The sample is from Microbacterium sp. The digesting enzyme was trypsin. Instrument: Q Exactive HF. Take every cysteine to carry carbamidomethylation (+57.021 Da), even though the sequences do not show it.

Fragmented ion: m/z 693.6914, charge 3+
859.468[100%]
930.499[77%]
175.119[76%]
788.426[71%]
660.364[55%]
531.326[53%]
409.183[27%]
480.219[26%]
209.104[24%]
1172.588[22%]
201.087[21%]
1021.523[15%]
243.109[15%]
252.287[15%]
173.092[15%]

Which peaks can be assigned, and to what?
175.119 (y1), 531.326 (y5), 660.364 (y6), 788.426 (y7), 859.468 (y8), 930.499 (y9), 1172.588 (y11), 201.087 (b2), 409.183 (b4), 480.219 (b5), 173.092 (a2), 209.104 (AH internal), 243.109 (NQ internal)

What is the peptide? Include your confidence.
* EAAHAAEKVNQAAQEATAIR | 99%